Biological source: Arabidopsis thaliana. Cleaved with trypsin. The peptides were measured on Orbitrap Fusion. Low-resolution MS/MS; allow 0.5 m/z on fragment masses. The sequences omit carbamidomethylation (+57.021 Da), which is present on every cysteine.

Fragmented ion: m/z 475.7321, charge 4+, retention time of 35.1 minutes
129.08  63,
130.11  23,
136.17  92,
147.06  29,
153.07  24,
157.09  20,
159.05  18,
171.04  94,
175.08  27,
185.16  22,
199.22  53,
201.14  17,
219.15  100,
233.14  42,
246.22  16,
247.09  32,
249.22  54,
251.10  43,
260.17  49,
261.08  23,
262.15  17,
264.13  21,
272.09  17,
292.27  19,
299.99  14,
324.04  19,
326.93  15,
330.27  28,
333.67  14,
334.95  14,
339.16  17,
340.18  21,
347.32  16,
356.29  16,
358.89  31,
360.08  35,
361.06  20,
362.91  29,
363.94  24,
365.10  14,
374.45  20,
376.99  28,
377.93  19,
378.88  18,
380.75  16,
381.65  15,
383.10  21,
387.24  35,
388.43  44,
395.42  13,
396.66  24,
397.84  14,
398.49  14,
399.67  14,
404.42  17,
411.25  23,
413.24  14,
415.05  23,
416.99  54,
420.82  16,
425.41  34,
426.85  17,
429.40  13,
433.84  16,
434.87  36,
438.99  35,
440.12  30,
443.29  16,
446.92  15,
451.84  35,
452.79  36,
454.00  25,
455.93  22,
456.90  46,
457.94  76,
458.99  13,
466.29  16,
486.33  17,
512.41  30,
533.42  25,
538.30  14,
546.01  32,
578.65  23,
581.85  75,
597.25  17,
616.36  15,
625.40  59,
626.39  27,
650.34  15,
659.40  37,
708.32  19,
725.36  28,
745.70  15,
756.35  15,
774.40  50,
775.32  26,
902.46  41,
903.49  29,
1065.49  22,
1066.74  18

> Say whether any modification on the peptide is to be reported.
None.

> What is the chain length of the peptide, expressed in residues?
The peptide has 15 residues.

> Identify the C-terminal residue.
Arginine, R.

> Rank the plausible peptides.
- DMQYISPYKDFSHLR	99%

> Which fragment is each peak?
136.17 [Imm-Y], 157.09 [y1-H2O+], 175.08 [y1+], 219.15 [a2+], 247.09 [b2+], 388.43 [y9+++], 425.41 [y3+], 451.84 [y7++], 512.41 [y4+], 533.42 [y8++], 538.30 [b4+], 581.85 [y9++], 625.40 [y10++], 659.40 [y5+], 756.35 [y6-H2O+], 774.40 [y6+], 775.32 [y6+ 13C], 902.46 [y7+], 903.49 [y7+ 13C], 1065.49 [y8+]

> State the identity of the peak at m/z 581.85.
Ion: y9++. m/z: 581.85. Corresponds to the last 9 residues (PYKDFSHLR), charge 2+.